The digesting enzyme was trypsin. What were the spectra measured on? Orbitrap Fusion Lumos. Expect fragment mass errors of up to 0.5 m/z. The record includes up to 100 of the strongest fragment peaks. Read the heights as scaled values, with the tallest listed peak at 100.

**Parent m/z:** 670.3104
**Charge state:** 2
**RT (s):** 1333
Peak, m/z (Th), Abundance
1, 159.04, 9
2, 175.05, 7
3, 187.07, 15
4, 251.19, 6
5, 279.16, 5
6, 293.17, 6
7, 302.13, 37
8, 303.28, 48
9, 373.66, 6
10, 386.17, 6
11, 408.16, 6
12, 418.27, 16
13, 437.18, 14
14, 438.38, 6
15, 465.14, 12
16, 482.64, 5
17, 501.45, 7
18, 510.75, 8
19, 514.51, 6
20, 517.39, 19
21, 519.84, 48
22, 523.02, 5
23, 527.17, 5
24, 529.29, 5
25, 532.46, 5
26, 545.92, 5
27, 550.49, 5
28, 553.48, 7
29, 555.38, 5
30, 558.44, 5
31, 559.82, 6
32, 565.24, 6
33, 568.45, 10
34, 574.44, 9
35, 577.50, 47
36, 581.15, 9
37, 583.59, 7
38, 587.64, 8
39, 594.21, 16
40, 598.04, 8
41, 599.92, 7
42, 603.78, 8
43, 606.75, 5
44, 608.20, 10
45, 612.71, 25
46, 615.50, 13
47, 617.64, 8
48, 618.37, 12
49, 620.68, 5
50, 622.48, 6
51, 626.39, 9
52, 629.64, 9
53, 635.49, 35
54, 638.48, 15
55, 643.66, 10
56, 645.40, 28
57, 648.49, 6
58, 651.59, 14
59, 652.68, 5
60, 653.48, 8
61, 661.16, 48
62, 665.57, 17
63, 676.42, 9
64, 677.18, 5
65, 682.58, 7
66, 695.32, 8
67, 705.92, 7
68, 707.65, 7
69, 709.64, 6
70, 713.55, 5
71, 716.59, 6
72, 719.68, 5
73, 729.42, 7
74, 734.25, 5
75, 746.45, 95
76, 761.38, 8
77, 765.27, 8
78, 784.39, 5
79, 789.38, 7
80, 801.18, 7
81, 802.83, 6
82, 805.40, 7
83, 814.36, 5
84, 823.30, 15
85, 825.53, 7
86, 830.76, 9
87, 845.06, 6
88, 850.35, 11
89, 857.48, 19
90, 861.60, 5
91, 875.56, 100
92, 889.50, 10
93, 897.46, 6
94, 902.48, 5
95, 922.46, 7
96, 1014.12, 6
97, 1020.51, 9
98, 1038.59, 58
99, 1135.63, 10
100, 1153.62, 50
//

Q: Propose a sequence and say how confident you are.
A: DADYETQVDKR (0.99)

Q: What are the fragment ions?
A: 175.05 y1, 303.28 y2, 418.27 y3, 517.39 y4, 645.40 y5, 746.45 y6, 875.56 y7, 1038.59 y8, 519.84 y8++, 1153.62 y9, 577.50 y9++, 187.07 b2, 302.13 b3, 465.14 b4, 594.21 b5, 695.32 b6, 823.30 b7, 922.46 b8, 729.42 y6-NH3, 857.48 y7-H2O, 1135.63 y9-H2O, 568.45 y9-H2O++, 805.40 b7-H2O, 159.04 a2, 437.18 a4, 1020.51 y8-H2O or b9-NH3, 661.16 precursor-H2O++

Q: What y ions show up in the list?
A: y1, y2, y3, y4, y5, y6, y7, y8 and y9.

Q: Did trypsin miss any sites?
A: The enzyme failed to cut after K10, giving a count of 1.